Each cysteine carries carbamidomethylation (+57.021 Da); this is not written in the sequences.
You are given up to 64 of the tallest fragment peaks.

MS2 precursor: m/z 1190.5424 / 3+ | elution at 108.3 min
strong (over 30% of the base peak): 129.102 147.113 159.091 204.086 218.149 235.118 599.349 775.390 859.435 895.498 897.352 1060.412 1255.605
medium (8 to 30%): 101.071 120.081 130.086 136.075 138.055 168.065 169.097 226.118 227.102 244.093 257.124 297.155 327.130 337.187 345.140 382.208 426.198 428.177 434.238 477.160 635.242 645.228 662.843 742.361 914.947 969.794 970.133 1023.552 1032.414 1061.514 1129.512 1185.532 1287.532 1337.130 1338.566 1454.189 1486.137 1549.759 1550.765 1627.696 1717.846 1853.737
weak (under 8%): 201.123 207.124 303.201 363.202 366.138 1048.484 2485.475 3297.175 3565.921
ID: (pyro)-QYDSWPHYPEYFQQPAPEYHQPQAPANVAK
Reliability: probable
Alternatives: nothing close
Mods: cyclisation to pyroglutamate on the N-terminus
Molecular formula: C167H221N41O48
Backbone bonds with an ion: 11 of 29
Taxon: Homo sapiens
Peak annotations: 101.071 [imm Q] | 120.081 [imm F] | 129.102 [y1-H2O] | 130.086 [y1-NH3] | 136.075 [imm Y] | 147.113 [y1] | 159.091 [imm W] | 169.097 [int PA] | 201.123 [y2-NH3] | 207.124 [int PH-CO] | 218.149 [y2] | 226.118 [int QP] | 227.102 [int PE] | 235.118 [int PH] | 257.124 [int QQ] | 297.155 [int QPA] | 382.208 [int PANV] | 477.160 [b4] | 599.349 [y6] | 635.242 [b10-NH3++] | 645.228 [b5-H2O] | 775.390 [y14++] | 859.435 [y16++] | 895.498 [y9] | 897.352 [b7] | 914.947 [y17-NH3++] | 1023.552 [y10] | 1032.414 [a8] | 1060.412 [b8] | 1255.605 [y22++] | 1337.130 [y23++] | 1454.189 [y25++] | 1486.137 [b24++] | 1549.759 [y14] | 1550.765 [y14 M+1] | 1717.846 [y16]

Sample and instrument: Origin (species): Homo sapiens. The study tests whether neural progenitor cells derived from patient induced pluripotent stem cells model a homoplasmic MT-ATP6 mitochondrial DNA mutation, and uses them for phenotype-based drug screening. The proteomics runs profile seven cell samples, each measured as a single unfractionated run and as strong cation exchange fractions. Conditions of this sample: method: strong cation exchange fractionation; extract: strong cation exchange peptide fraction; fraction: SCX fraction 4. Precursor fragmentation: HCD.